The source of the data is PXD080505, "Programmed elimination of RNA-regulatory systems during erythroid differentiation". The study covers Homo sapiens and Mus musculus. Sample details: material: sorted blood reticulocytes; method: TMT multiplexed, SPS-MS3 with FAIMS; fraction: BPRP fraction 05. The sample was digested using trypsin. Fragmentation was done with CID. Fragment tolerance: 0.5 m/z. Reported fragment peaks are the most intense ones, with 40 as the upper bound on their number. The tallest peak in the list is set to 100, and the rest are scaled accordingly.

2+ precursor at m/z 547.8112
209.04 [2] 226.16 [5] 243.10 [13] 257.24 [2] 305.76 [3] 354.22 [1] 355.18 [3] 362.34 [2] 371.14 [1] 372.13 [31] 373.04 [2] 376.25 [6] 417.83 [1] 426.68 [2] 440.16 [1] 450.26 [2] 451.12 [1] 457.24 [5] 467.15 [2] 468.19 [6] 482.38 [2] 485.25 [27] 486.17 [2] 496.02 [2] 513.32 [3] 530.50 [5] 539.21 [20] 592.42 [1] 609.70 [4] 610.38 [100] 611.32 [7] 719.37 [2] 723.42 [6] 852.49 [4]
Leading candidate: NQEIPHK[TMT6plex] - 99%
Modified residues: a TMT 6/10/11-plex tag on K7; Explained intensity: 81%; Bonds covered: 5 of 6; Order taken from the database: N1-Q2
Peak assignments:
y1 376.25
y2 513.32
y3 610.38
y4 723.42
y5 852.49
y5(2+) 426.68
b2 243.10
b3 372.13
b4 485.25
b6 719.37
b2-NH3 226.16
b3-NH3 355.18
b4-NH3 468.19
a4 457.24
b3+i 373.04
b4+i 486.17
y3+i 611.32